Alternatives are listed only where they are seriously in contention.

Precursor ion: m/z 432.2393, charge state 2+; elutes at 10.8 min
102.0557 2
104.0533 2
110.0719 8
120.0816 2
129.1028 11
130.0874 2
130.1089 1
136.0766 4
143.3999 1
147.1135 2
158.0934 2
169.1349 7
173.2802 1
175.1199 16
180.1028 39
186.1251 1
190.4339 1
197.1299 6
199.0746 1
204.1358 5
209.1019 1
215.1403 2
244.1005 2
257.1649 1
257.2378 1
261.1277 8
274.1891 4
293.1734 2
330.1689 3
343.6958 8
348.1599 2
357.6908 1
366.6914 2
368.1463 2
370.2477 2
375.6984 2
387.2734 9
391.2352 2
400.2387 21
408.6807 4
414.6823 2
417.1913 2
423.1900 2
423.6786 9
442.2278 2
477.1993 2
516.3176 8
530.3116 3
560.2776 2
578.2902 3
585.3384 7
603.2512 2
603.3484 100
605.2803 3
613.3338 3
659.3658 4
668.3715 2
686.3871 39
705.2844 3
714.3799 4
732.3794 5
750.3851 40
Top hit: IM[Oxidation]SELVR
Conf.: firm
Next best: none
PTMs: oxidation on M2
Monoisotopic mass: 862.4582 Da
Precursor mass error: +6.7 ppm
Intensity explained: 66%
Precursor neutral mass: 862.464 Da
Residues the ladder does not order: none
Peak labels: y5 at 603.35, y6 at 750.39, y6-CH4SO at 686.39, p-CH4SO++ at 400.24, y1 at 175.12, y3 at 387.27, y4 at 516.32, b2 at 261.13, y6-CH4SO++ at 343.70, y5-H2O at 585.34, b2-CH4SO at 197.13, y6-H2O at 732.38, y2 at 274.19, internal SEL at 330.17, y6++ at 375.70, immonium E at 102.06, immonium M at 104.05, y6-H2O++ at 366.69, b4 at 477.20, y5-H2O++ at 293.17, y3-NH3 at 370.25, b3 at 348.16, y1-NH3 at 158.09, y2-NH3 at 257.16

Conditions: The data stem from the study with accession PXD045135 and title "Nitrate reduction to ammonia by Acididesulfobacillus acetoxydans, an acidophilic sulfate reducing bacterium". Sample organism: Acididesulfobacillus acetoxydans. The sample: strain: DSM 29876; material: cells; medium: anoxic basal medium with glycerol and yeast extract; time: mid-exponential phase; treatment: nitrate as electron acceptor (20 mM nitrate). Peptides were generated by digestion with trypsin. Mass spectrometer Orbitrap Exploris 480, fragmentation HCD.